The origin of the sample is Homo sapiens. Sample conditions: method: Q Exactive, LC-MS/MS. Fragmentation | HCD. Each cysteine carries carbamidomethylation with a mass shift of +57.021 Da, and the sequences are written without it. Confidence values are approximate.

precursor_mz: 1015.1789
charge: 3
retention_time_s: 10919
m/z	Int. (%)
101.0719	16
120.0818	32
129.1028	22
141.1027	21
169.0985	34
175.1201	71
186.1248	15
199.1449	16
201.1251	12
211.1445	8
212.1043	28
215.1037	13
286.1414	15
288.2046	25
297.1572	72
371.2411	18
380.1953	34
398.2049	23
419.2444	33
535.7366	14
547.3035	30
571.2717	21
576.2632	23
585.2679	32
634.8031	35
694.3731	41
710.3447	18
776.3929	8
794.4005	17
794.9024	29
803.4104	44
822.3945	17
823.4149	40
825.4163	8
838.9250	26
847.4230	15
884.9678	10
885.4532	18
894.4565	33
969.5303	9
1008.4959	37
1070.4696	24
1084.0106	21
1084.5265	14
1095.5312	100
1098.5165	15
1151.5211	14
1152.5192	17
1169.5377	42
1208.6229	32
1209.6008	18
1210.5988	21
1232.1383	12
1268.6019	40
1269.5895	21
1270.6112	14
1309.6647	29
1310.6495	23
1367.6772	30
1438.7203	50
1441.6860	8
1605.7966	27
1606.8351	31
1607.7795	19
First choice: VDAMGVHTGDSVVVAPAQTLSNAEFQMLR [secure]
Mods: none
Precursor mass error: +8.1 ppm
Cleavages seen: 19 of 28
Protein match: Carbamoyl-phosphate synthase [ammonia], mitochondrial (CPS1, P31327)
Neutral mass: 3042.515 Da
Residues whose order the peaks leave open: V1-D2, M4-H7, T8-S11, P16-Q18
Fragment assignments:
y1 175.12
y2 288.20
y3 419.24
y4 547.30
y5 694.37
y6 823.41
y7 894.46
y8 1008.50
y9 1095.53
y10 1208.62
y11 1309.66
y14 1605.80
y14^2 803.41
y15^2 838.93
b2 215.10
b3 286.14
b7 710.34
b11 1070.47
b11^2 535.74
b12 1169.54
b12^2 585.27
b13 1268.60
b13^2 634.80
b14 1367.68
b15 1438.72
y14-18^2 794.40
b12-18 1151.52
b12-18^2 576.26
b17-18^2 794.90
internal AP-28 141.10
internal AP 169.10
internal VV 199.14
internal LS 201.13
internal PAQ 297.16
internal PAQT 398.20
Imm-Q 101.07
Imm-F 120.08
b12-18 isotope 1152.52